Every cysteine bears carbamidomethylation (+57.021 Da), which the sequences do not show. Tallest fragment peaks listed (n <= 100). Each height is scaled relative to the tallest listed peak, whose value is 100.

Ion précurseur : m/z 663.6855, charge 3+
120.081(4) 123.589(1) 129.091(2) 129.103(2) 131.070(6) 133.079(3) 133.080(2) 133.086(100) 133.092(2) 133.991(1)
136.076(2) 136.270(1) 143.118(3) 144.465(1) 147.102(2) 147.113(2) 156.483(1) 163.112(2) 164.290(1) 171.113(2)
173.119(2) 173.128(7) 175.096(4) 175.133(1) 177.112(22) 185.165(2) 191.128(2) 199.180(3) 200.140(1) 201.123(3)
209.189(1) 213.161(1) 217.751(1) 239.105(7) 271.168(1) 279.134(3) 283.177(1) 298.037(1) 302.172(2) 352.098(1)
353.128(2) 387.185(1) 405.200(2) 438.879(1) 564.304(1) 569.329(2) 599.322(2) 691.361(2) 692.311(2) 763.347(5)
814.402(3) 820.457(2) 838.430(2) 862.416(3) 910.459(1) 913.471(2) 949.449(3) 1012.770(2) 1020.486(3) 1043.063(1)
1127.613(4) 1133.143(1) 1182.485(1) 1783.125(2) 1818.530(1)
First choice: VLEQVVTSIASVADTAEEK
Assignment confidence: 90%
Molecular formula: C85H145N21O33
Mass error: +1.7 ppm
Share of listed intensity explained: 11%
Bonds covered: 9 of 18
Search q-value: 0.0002
Protein: Importin-5 (IPO5, O00410)
Location: 508-526
Organism: Homo sapiens
Annotated peaks: y1-H2O at 129.103, y1 at 147.113, a2 at 185.165, b2 at 213.161, y3-H2O at 387.185, y3 at 405.200, b5 at 569.329, y6 at 692.311, y7 at 763.347, y8 at 862.416, y9 at 949.449, y10 at 1020.486

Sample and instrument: The sample under study is from Homo sapiens. Experimental condition: strain: SMS-CTR; material: rhabdomyosarcoma cell line; genotype: HRAS Q61K mutant; extract: multiplexed kinase inhibitor bead enrichment. Proteins were cut into peptides with trypsin. Fragment spectra were generated by HCD and measured on Q Exactive HF.